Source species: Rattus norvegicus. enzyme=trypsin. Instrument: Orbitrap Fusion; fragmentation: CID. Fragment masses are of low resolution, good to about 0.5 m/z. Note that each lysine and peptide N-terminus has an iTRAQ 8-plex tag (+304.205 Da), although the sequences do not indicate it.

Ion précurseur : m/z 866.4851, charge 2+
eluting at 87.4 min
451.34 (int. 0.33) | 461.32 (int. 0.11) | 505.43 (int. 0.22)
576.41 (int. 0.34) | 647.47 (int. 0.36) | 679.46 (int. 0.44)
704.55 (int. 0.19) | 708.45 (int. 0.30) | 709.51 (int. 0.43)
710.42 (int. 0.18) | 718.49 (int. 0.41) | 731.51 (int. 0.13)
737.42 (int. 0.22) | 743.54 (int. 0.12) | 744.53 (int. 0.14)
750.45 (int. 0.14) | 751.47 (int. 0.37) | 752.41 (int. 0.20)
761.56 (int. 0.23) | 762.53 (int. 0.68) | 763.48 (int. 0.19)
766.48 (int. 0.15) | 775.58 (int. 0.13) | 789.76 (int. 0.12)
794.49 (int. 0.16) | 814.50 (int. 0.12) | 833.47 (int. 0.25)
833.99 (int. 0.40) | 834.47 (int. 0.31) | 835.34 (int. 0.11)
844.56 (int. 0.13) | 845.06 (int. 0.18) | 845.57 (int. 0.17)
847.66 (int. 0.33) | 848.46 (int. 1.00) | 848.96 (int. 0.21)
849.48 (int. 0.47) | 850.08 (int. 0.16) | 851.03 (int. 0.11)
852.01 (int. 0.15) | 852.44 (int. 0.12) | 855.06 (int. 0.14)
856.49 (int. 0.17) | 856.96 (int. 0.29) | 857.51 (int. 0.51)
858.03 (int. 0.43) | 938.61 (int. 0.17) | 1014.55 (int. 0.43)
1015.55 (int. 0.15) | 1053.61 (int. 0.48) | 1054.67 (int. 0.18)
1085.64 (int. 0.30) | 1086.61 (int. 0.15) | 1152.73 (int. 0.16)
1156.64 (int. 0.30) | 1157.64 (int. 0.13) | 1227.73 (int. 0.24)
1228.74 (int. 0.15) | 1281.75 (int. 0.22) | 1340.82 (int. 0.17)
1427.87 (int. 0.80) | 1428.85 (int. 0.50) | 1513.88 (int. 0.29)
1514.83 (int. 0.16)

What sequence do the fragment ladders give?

Charge 2+ and m/z 866.4851 put the neutral mass of the precursor at 1730.956 Da.

Reading the y ions from the C-terminus, with water plus a proton (19.018) as the start:
y1 451.34: +432.32 = K(+304.21)
y3 679.46: +228.12 = a gap consistent with D + L/I, or E + V, or M + P, or N + N
y4 794.49: +115.03 = D
y6 1014.55: +220.06 = a gap consistent with G + Y
y7 1085.64: +71.09 = A
y8 1156.64: +71.00 = A
y9 1227.73: +71.09 = A
y10 1340.82: +113.09 = L/I
From the last y ion to the intact peptide (MH+): 391.14 = S with the terminal +304.21

b series from the N-terminal end, starting value H+ (1.007):
b2 505.43: +504.42 = a gap consistent with A + E, or C + P, or L/I + S, or T + V, after taking off the terminal +304.21
b3 576.41: +70.98 = A
b4 647.47: +71.06 = A
b5 718.49: +71.02 = A
b6 775.58: +57.09 = G
b7 938.61: +163.03 = Y
b8 1053.61: +115.00 = D
b9 1152.73: +99.12 = V
b10 1281.75: +129.02 = E
From the end of the b ladder to the whole peptide (MH+, less water): 432.20 = K(+304.21)

The assignment is SLAAAGYDVEK, and calculation gives its mass as 1730.966 Da. The steps do not tell L from I, so the letters chosen there are not shown by the ladders.

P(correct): 0.99
Peaks accounted for:
451.34,y1
679.46,y3
794.49,y4
1014.55,y6
1085.64,y7
1156.64,y8
1227.73,y9
1340.82,y10
505.43,b2
576.41,b3
647.47,b4
718.49,b5
775.58,b6
938.61,b7
1053.61,b8
1152.73,b9
1281.75,b10
857.51,precursor-H2O²⁺
1015.55,y6 13C
1054.67,b8 13C
1086.61,y7 13C
1157.64,y8 13C
1228.74,y9 13C